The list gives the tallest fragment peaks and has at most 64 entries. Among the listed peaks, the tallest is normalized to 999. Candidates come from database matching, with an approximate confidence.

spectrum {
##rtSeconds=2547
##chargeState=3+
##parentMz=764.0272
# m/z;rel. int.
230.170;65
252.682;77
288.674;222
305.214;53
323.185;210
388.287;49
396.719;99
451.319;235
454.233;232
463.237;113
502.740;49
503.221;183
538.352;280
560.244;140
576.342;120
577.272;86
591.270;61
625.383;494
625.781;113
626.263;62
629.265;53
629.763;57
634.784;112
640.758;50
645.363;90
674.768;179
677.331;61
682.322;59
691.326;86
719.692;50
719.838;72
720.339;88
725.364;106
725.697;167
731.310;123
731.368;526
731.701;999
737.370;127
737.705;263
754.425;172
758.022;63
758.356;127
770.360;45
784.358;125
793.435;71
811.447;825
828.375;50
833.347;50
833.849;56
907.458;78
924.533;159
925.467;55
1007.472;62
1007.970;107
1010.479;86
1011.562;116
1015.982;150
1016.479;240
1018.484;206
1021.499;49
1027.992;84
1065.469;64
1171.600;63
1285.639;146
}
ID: [TMTpro]-RDS[Phospho]FDNC[Carbamidomethyl]SLGESSK[TMTpro], 99%
Mods: a TMTpro tag on the N-terminus, phosphorylation on S3, carbamidomethylation on C7 and a TMTpro tag on K14; Theoretical neutral mass: 2289.0594 Da; Error: +0.2 ppm; Explained intensity: 71%; Cleavages seen: 10 of 13; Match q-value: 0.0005; Source protein: Telomere-associated protein RIF1 (RIF1, Q5UIP0); Species: Homo sapiens; Observed mass: 2289.060 Da; Order not shown by the fragments: R1-D2, S3-D5
Explained peaks: {"b2^2": 288.674, "tag ion": 305.214, "b3-H3PO4^2": 323.185, "b4-H3PO4^2": 396.719, "y1": 451.319, "b5-H3PO4^2": 454.233, "b5^2": 503.221, "y2": 538.352, "b6^2": 560.244, "b2": 576.342, "b7-H3PO4^2": 591.270, "y3": 625.383, "b8-H3PO4^2": 634.784, "b3-H3PO4": 645.363, "b8-H2O^2": 674.768, "b9-H3PO4^2": 691.326, "b10-H3PO4^2": 719.838, "b10-H3PO4^2+i": 720.339, "b9-H2O^2": 731.310, "precursor-H3PO4^3": 731.368, "precursor-H3PO4^3+i": 731.701, "y4": 754.425, "precursor-H2O^3": 758.022, "precursor-NH3^3": 758.356, "b11-H3PO4^2": 784.358, "y5-H2O": 793.435, "y5": 811.447, "b11^2": 833.347, "b11^2+i": 833.849, "b5-H3PO4": 907.458, "y6": 924.533, "y7": 1011.562, "b6-H3PO4": 1021.499, "y8": 1171.600, "y9": 1285.639}

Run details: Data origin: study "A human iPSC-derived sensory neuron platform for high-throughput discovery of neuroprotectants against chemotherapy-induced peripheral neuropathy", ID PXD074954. Sample organism: Homo sapiens. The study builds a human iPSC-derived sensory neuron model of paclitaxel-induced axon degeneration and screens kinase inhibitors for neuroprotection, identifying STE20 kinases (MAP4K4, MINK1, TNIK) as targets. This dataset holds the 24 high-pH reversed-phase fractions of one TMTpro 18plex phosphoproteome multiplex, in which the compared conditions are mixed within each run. The sample: run type: fraction series; extract: Fe-NTA phosphopeptide enrichment; fraction: 23. Digestion enzyme: trypsin. MS instrument: Orbitrap Ascend | fragmentation: HCD.